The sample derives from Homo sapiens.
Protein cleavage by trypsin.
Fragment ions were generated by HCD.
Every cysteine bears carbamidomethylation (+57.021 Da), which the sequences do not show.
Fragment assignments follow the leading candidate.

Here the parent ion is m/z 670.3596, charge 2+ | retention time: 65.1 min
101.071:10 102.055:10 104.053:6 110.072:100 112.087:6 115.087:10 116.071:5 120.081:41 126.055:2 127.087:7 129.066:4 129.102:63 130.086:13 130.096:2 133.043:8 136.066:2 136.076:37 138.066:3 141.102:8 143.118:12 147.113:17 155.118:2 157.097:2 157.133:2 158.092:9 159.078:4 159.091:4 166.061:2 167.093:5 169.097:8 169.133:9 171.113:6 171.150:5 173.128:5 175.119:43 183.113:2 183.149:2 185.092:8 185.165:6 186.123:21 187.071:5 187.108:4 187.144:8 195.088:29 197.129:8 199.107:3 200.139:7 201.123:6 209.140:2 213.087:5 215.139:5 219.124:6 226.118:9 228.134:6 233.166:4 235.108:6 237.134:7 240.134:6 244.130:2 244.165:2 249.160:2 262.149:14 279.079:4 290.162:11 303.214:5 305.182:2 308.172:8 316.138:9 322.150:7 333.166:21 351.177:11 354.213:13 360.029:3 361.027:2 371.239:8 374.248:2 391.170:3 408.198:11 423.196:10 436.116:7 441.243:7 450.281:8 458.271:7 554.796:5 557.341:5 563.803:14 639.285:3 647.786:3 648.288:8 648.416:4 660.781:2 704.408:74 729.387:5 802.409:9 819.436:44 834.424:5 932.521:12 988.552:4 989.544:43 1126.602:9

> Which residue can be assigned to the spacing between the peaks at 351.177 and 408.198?
The separation is 57.021, consistent with glycine (G) at residue mass 57.021.

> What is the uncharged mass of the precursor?
Multiplying (m/z − 1.00728) by 2 gives a neutral mass of 1338.705 Da.

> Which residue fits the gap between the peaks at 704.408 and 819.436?
Gap of 115.028 observed, consistent with residue mass 115.027 for asparagine (N) with deamidation.

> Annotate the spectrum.
110.072 H immonium, 112.087 R-NH3 immonium, 120.081 F immonium, 143.118 int. GI-CO, 157.097 int. SP-CO, 158.092 y1-NH3, 167.093 int. HG-CO, 169.097 int. VS-H2O, 169.133 int. PV-CO, 171.113 int. GI, 175.119 y1, 185.092 int. SP, 186.123 a2, 187.108 int. VS, 195.088 int. HG, 197.129 int. PV, 209.140 int. VH-CO, 237.134 int. VH, 308.172 int. HGI, 333.166 b3-H2O, 351.177 b3, 354.213 y3-NH3, 371.239 y3, 391.170 b4-NH3, 408.198 b4, 423.196 int. HGIN[Deamidated], 441.243 y4-NH3, 458.271 y4, 554.796 y10-H2O 2+, 557.341 y5, 563.803 y10 2+, 704.408 y6, 802.409 y7-NH3, 819.436 y7, 932.521 y8, 989.544 y9, 1126.602 y10

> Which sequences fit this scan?
* NVHGIN[Deamidated]FVSPVR | 0.99

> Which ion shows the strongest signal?
m/z 110.072, ion H immonium, the immonium ion of histidine.

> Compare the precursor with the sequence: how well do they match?
The calculated m/z comes out at 670.3595, for an error of +0.2 ppm.